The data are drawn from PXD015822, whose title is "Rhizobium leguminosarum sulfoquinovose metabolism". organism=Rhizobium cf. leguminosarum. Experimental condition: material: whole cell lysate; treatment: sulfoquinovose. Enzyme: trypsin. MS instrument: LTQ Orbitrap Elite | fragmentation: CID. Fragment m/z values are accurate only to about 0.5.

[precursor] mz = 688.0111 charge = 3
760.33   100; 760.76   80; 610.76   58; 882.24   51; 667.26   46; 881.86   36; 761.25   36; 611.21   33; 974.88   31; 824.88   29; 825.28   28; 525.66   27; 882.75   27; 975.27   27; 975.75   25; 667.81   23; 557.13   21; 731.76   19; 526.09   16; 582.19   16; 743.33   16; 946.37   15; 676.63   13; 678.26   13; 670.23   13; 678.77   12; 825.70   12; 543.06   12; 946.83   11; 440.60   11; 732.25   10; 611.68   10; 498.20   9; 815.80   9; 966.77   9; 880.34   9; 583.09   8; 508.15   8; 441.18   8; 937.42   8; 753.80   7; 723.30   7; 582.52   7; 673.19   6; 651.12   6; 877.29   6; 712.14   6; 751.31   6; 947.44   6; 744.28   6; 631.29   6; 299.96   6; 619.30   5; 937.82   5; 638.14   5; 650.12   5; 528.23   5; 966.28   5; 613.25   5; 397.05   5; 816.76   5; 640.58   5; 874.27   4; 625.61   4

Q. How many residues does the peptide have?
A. Residue count: 20.

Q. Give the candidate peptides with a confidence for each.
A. LGENEGELGLGIHGEPGVER
Probability correct: 99%
Also possible: none in contention

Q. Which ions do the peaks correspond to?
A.
525.66 y10++
543.06 b5
557.13 y5
582.19 b6-H2O or y11++
610.76 y12++
667.26 y13++
731.76 y14++
743.33 y7
744.28 y7 isotope
760.33 y15++
824.88 y16++
880.34 y8
882.24 y17++
946.37 y18++
974.88 y19++

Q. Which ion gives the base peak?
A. For m/z 760.33, the assignment is y15++: the last 15 residues (GELGLGIHGEPGVER), charge 2+.

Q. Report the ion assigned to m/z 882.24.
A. That's y17++ at m/z 882.24, in other words the last 17 residues (NEGELGLGIHGEPGVER), charge 2+.

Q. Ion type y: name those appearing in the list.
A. y5, y7, y8, y10, y12, y13, y14, y15, y16, y17, y18 and y19.

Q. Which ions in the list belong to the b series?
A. b5.